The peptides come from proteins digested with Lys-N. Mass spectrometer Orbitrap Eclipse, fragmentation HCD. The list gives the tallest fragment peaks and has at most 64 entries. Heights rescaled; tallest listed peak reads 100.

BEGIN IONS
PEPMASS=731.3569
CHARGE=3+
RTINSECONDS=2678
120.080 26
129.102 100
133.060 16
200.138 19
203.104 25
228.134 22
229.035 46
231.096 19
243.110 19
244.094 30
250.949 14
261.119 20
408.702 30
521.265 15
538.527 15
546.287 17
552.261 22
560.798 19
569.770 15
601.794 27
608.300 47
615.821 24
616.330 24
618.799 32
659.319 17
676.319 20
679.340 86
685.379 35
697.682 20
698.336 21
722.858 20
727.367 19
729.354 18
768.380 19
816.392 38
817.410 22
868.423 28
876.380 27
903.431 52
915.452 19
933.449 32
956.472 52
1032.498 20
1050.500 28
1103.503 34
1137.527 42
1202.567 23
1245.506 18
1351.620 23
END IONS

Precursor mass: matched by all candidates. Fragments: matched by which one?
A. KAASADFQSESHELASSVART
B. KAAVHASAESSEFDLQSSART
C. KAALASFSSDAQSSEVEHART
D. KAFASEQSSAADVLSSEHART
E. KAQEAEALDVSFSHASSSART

The answer is E. b and y ions matched to peaks: 2 for A, 3 for B, 3 for C, 2 for D and 16 for E.

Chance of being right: 0.99
Fragment matches: 521.265 (y5); 608.300 (y6); 679.340 (y7); 816.392 (y8); 408.702 (y8++); 903.431 (y9); 1050.500 (y10); 1137.527 (y11); 618.799 (y12++); 1351.620 (y13); 676.319 (y13++); 768.380 (y15++); 868.423 (y17++); 1032.498 (y20++); 200.138 (b2); 956.472 (b9); 120.080 (F immonium)